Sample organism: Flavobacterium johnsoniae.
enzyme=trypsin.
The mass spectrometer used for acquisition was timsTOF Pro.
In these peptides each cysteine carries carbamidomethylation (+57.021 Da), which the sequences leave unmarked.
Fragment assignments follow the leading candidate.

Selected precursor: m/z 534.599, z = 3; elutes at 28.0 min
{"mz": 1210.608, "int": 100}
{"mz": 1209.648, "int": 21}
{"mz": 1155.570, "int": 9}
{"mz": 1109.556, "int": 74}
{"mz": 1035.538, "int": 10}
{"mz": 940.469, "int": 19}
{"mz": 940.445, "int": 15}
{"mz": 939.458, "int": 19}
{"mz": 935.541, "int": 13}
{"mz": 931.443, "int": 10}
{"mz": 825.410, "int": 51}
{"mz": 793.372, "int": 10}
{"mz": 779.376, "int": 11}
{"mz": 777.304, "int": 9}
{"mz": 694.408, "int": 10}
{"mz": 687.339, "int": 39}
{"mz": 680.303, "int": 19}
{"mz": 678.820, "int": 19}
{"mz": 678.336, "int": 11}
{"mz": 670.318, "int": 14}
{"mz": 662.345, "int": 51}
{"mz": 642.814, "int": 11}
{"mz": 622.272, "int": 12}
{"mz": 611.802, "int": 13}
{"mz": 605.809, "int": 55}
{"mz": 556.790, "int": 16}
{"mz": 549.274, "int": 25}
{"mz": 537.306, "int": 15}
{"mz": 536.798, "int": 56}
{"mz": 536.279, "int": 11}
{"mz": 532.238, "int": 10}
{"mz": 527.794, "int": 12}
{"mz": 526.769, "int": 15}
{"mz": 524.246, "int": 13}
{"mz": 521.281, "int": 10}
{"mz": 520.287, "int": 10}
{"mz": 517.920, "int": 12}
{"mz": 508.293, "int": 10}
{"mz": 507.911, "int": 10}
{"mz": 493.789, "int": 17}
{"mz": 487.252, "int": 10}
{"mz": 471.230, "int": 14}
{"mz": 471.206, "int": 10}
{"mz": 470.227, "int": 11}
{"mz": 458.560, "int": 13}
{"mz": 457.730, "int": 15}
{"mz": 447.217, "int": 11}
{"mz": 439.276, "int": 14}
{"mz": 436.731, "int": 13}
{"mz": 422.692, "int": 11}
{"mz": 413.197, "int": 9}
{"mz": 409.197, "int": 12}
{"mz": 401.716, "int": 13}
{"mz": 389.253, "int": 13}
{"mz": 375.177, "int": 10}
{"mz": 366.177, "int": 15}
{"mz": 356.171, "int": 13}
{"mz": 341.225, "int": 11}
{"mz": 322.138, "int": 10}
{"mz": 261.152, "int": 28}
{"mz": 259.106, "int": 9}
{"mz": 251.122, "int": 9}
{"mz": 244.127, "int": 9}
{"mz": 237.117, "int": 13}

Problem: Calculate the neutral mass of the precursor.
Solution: 1600.775 Da, where the mass equals 3 times (m/z − 1.00728).

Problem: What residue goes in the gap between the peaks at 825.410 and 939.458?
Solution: The gap amounts to 114.048; the matching residue is asparagine (N) at residue mass 114.043.

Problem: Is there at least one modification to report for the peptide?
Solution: The answer is no.

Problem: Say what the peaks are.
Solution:
m/z 244.127: y2-NH3
m/z 261.152: y2
m/z 322.138: int(YTG)
m/z 389.253: y3
m/z 458.560: y12^3
m/z 470.227: y8^2
m/z 487.252: y4-NH3
m/z 526.769: y9^2
m/z 532.238: b5-H2O
m/z 605.809: y11^2
m/z 662.345: y6
m/z 678.336: y12-H2O^2
m/z 678.820: y12-NH3^2
m/z 687.339: y12^2
m/z 825.410: y7
m/z 939.458: y8
m/z 940.445: b8
m/z 940.469: y8+i
m/z 1109.556: y10
m/z 1210.608: y11

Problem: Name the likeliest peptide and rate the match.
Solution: EVYTGLNYGTDKNK - 0.99